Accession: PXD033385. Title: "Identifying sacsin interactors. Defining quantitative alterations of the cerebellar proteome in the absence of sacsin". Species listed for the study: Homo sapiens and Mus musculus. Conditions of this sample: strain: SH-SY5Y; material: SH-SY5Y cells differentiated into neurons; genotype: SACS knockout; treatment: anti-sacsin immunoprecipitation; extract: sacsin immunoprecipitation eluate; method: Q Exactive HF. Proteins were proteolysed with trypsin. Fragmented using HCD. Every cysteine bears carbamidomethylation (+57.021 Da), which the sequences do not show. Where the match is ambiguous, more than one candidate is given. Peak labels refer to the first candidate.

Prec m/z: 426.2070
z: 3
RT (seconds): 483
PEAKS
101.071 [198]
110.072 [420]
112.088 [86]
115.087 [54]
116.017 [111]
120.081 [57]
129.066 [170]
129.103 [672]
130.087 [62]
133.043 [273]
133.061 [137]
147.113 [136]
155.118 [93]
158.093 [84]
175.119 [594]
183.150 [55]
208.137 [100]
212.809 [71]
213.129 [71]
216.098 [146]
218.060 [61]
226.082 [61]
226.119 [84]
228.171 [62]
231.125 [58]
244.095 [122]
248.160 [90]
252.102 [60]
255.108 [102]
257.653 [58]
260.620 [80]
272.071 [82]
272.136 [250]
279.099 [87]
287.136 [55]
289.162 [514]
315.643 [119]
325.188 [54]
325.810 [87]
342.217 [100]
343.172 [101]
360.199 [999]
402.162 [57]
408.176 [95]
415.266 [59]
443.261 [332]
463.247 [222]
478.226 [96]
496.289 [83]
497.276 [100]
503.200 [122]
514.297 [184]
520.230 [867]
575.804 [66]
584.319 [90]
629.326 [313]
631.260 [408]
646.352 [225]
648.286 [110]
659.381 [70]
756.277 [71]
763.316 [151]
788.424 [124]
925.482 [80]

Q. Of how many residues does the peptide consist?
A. The peptide is 11 residues long.

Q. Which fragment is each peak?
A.
175.12,y(1)
289.16,y(2)
360.20,y(3)
520.23,y(4)
260.62,y(4)(2+)
648.29,y(5)
763.32,y(6)
228.17,b(2)
342.22,b(3)
443.26,b(4)
514.30,b(5)
257.65,b(5)(2+)
629.33,b(6)
158.09,y(1)-NH3
272.14,y(2)-NH3
343.17,y(3)-NH3
503.20,y(4)-NH3
252.10,y(4)-NH3(2+)
631.26,y(5)-NH3
325.19,b(3)-NH3
213.13,b(4)-H2O(2+)
496.29,b(5)-H2O
497.28,b(5)-NH3
415.27,a(4)
216.10,int. NT
244.10,int. DQ
287.14,int. NTA
402.16,int. NTAD
101.07,imm(Q)
112.09,imm(R-NH3)
133.04,imm(C(cam))

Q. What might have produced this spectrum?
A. KVNTADQCANR 99%

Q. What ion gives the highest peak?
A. Peak m/z 360.199 -> y(3): the last 3 residues (ANR), charge 1+.

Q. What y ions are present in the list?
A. y1, y2, y3, y4, y5 and y6.

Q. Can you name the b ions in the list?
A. b2, b3, b4, b5 and b6.

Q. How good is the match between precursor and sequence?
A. The theoretical value, m/z 426.2069, yields a relative error of +0.1 ppm.